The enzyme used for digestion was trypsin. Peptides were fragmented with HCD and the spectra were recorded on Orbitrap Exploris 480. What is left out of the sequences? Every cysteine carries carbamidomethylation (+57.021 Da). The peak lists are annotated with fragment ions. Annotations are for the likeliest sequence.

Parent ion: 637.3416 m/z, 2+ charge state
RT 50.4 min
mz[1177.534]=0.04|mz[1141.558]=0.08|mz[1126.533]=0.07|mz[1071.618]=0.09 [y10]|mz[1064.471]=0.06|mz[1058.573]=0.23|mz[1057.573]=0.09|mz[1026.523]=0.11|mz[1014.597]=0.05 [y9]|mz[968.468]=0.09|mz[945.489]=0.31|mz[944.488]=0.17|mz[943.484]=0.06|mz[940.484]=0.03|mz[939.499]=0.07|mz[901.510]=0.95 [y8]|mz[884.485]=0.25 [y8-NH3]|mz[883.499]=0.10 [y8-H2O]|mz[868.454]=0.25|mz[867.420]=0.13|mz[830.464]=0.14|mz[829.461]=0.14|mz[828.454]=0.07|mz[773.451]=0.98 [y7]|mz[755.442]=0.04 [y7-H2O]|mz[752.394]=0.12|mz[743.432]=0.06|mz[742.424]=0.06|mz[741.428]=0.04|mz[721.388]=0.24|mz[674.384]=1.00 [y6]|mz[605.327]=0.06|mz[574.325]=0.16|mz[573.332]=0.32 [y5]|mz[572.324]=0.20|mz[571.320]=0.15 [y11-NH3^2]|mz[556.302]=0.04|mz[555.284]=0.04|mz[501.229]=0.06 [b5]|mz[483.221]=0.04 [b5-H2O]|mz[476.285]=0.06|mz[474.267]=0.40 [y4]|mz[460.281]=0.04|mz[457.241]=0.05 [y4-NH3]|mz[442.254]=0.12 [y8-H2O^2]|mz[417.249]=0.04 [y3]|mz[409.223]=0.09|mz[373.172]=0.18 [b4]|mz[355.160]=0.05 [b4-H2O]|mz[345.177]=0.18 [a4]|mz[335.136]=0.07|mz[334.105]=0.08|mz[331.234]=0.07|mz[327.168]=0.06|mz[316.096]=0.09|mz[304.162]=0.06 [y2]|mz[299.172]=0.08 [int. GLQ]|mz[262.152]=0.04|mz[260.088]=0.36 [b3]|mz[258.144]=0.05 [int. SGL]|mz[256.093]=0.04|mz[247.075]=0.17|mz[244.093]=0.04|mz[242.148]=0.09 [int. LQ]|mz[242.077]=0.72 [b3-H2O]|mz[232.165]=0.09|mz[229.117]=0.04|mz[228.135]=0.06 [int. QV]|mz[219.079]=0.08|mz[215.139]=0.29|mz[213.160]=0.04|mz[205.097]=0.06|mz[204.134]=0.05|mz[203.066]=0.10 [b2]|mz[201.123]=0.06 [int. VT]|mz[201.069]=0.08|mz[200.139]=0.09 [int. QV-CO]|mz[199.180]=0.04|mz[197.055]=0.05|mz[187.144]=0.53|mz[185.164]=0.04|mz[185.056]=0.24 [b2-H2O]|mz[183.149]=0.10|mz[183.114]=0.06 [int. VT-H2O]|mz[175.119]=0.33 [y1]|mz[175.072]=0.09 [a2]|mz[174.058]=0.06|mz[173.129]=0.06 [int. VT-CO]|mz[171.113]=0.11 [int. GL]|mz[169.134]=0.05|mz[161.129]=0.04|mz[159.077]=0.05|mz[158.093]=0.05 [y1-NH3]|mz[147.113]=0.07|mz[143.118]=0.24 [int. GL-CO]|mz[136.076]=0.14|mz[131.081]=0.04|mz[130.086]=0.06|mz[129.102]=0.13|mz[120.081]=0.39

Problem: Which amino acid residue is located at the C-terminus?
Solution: Arginine, i.e. R.

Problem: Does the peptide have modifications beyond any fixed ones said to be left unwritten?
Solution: No modifications to list.

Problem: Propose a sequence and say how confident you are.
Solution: DSGLQVTVGLER
Posterior probability: 99%

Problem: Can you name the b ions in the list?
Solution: b2, b3, b4 and b5.

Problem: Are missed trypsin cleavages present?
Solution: Missed sites: 0.

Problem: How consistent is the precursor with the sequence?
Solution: By calculation the m/z is 637.3410, which means an error of +1.0 ppm.

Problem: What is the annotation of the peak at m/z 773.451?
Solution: The peak at m/z 773.451 is the ion y7, which here means the last 7 residues (VTVGLER), charge 1+.